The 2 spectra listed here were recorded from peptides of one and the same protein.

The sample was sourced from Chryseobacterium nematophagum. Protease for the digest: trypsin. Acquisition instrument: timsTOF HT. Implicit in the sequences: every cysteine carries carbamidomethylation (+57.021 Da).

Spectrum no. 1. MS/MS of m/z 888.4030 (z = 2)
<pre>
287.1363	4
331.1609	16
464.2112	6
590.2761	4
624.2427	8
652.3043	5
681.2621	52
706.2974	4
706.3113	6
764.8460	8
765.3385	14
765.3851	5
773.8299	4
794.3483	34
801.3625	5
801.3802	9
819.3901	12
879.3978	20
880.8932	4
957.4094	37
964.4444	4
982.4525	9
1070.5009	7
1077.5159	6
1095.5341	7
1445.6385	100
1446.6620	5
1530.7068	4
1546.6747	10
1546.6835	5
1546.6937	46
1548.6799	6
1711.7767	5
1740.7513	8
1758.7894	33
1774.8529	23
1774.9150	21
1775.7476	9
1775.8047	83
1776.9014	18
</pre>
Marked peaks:
y12 1445.64
y6 681.26
y8 957.41
y7 794.35
p-H2O++ 879.40
b3 331.16
y13-NH3++ 765.34
b7 819.39
b7-H2O 801.38
b8 982.45
y13-H2O++ 764.85
y5 624.24
b9 1095.53
y9 1070.50
y4 464.21
b9-H2O 1077.52
y13 1546.68
PDYLYI internal 765.39
b8-H2O 964.44
b6 706.30
Best match: TQTPDYLYIGCSDSR 99%

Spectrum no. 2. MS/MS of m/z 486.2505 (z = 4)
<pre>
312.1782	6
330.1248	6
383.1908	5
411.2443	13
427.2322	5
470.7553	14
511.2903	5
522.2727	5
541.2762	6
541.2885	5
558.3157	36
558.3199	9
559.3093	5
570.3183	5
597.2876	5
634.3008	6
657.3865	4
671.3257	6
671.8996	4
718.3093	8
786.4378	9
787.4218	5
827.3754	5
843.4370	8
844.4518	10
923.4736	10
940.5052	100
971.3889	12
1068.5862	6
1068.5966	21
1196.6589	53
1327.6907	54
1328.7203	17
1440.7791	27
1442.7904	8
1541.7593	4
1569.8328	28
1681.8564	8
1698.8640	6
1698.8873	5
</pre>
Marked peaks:
y8 940.51
y12 1327.69
y11 1196.66
y4 558.32
y14 1569.83
y13 1440.78
y9 1068.60
y8++ 470.76
y3 411.24
y8-NH3 923.47
y6 786.44
y15-NH3 1681.86
y7 843.44
b13-H2O++ 634.30
b11-H2O++ 541.28
y2 312.18
y15 1698.86
y4-NH3 541.29
y10++ 570.32
b6-H2O 597.29
PGEV internal 383.19
y5 657.39
Best match: ATAEELMGAKPGEVFVHR 99%

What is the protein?
Carbonic anhydrase (D1631_01990, A0A3M7LFR2).

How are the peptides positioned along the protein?
TQTPDYLYIGCSDSR (33-47), ATAEELMGAKPGEVFVHR (48-65).

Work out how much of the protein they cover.
The protein has 222 residues and they cover 33 of them (15%).